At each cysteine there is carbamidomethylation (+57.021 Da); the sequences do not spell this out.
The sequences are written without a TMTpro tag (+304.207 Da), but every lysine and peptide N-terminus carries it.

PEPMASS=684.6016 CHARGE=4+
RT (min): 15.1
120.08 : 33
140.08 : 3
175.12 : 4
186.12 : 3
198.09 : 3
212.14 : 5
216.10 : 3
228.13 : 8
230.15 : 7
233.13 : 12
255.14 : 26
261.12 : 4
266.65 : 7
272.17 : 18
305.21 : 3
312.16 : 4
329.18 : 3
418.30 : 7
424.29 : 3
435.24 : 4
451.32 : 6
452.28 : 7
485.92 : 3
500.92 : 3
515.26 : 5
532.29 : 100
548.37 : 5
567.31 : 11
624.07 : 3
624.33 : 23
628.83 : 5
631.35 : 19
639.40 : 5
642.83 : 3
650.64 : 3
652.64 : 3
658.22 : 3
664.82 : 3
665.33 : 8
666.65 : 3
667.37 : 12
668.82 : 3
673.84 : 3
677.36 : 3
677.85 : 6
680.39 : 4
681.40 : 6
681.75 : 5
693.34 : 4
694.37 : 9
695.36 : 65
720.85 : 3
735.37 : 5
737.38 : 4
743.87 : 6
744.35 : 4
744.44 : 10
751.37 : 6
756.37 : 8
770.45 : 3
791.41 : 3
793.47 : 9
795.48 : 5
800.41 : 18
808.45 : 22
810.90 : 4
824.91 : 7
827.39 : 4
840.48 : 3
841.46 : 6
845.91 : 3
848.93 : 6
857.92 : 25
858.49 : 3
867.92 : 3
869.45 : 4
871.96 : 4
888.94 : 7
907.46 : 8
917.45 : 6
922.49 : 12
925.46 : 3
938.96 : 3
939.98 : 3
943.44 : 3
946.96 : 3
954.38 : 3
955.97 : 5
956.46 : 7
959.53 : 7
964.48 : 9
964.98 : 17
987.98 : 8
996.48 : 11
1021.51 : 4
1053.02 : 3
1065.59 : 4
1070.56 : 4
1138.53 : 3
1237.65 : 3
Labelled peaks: 120.08 [imm F] | 175.12 [y1] | 198.09 [TN-H2O internal] | 216.10 [TN internal] | 228.13 [LN internal] | 233.13 [PY-CO internal] | 255.14 [y2-NH3] | 261.12 [PY internal] | 266.65 [y4 2+] | 272.17 [y2] | 305.21 [tag ion] | 329.18 [TNL internal] | 424.29 [a1] | 435.24 [y3] | 452.28 [b1] | 515.26 [y4-NH3] | 532.29 [y4] | 567.31 [b2] | 624.33 [b3] | 631.35 [y5] | 667.37 [a4] | 677.36 [b4-H2O] | 693.34 [y11 2+] | 695.36 [b4] | 743.87 [y12 2+] | 744.44 [y6] | 791.41 [y13-H2O 2+] | 800.41 [y13 2+] | 808.45 [b5] | 841.46 [y7-NH3] | 848.93 [y14-H2O 2+] | 857.92 [y14 2+] | 858.49 [y7] | 907.46 [y15 2+] | 922.49 [b6] | 955.97 [y16-NH3 2+] | 956.46 [y16-NH3 2+ iso1] | 959.53 [y8] | 964.48 [y16 2+] | 964.98 [y16 2+ iso1] | 1070.56 [y9-NH3]
First choice: FDGALNVDLTEFQTNLVPYPR with a sodium ion in place of a proton (+21.982 Da) (unlocalised) (confidence 0.90)
Neutral mass: 2734.377 Da

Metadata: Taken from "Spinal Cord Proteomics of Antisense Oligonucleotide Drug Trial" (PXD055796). Sampled organism(s): Homo sapiens. The sample: run type: fraction series; material: spinal cord tissue; extract: high-pH reversed-phase peptide fraction; fraction: 05. Proteolysis was carried out with trypsin. The spectra come from Orbitrap Astral, and fragmentation was by HCD.